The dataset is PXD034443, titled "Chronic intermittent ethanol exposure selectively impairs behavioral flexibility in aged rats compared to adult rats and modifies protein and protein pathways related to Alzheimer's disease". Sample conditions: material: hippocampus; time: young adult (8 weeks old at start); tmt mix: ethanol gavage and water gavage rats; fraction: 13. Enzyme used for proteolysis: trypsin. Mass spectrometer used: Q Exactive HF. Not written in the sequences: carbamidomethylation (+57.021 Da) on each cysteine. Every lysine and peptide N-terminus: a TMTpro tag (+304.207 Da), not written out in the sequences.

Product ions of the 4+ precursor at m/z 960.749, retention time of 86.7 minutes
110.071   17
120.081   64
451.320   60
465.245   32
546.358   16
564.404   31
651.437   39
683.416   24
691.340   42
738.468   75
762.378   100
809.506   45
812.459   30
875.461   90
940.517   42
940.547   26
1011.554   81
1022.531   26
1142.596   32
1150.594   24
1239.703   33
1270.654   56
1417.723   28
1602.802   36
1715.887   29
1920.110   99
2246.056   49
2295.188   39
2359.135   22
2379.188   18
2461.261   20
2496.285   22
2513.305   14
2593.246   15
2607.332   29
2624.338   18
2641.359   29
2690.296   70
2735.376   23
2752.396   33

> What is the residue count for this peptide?
28 residues in total.

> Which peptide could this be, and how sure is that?
1. QLHEQAMQFGQLLTHLDTTQQM(+15.99)MASSLK | fairly high, 95%

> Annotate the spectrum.
110.071 = Imm-H | 120.081 = Imm-F | 451.320 = y1 | 546.358 = b2 | 564.404 = y2 | 651.437 = y3 | 683.416 = b3 | 738.468 = y4 | 809.506 = y5 | 812.459 = b4 | 940.517 = b5 | 940.547 = y6 | 1011.554 = b6 | 1142.596 = b7 | 1270.654 = b8 | 1417.723 = b9 | 1602.802 = b11 | 1715.887 = b12 | 2295.188 = b17 | 2607.332 = b20-H2O | 2735.376 = b21-H2O

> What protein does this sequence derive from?
Dynactin subunit 2 (Dctn2, Q6AYH5), residues 339 to 366.

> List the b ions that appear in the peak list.
b2, b3, b4, b5, b6, b7, b8, b9, b11, b12 and b17.

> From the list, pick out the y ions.
y1, y2, y3, y4, y5 and y6.